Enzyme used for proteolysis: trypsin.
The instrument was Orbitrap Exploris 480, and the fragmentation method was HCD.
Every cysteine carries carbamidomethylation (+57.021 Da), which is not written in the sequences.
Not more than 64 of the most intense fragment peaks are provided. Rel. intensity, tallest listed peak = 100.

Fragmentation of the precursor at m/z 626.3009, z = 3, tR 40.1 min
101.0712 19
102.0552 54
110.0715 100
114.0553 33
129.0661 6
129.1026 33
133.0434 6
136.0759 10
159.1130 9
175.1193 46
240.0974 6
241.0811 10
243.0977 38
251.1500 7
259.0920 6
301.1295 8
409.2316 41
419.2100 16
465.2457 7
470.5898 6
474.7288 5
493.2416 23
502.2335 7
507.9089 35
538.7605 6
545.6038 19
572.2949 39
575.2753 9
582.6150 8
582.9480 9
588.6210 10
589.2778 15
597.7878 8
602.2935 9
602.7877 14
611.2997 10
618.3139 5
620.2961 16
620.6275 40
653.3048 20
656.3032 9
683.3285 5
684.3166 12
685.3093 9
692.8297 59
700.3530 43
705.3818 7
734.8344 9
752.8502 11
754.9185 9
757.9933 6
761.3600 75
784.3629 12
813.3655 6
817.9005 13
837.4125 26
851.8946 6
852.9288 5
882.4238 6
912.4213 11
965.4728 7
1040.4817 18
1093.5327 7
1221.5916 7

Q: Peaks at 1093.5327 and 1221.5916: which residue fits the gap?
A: Subtraction gives 128.0589, which matches the residue mass of glutamine (Q) (128.0586).

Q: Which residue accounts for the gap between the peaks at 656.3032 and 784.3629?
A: Between the peaks lies a gap of 128.0597, matching glutamine (Q), for which the residue mass is 128.0586.

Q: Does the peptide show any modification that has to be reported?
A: Yes, this peptide has acetylation on the N-terminus.

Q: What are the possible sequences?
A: (ac)-AELHYQQQHQYPHR
Probability: 99%
Lower-ranked matches: n/a

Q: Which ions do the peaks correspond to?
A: imm(H) = 110.0715; y(11)++ = 761.3600; y(10)++ = 692.8297; imm(E) = 102.0552; y(1) = 175.1193; y(5) = 700.3530; y(3) = 409.2316; precursor-NH3+++ = 620.6275; y(4) = 572.2949; b(2) = 243.0977; y(11)+++ = 507.9089; b(1) = 114.0553; y(6) = 837.4125; b(4) = 493.2416; b(10)++ = 653.3048; imm(Q) = 101.0712; y(12)+++ = 545.6038; b(8) = 1040.4817; y(6)++ = 419.2100; precursor-H2O+++ = 620.2961; b(9)++ = 589.2778; y(9)-NH3++ = 602.7877; y(12)++ = 817.9005; b(6) = 784.3629; y(10)-NH3++ = 684.3166; b(7) = 912.4213; y(11)-NH3++ = 752.8502; imm(Y) = 136.0759; y(13)+++ = 588.6210; y(9)++ = 611.2997; b(11)++ = 734.8344; b(5) = 656.3032; int. HY = 301.1295; int. LH = 251.1500; y(7) = 965.4728; a(4) = 465.2457; y(9) = 1221.5916; y(8) = 1093.5327; b(13)++ = 851.8946; y(13)++ = 882.4238; y(8)-NH3++ = 538.7605; y(5)-NH3 = 683.3285; y(7)-NH3++ = 474.7288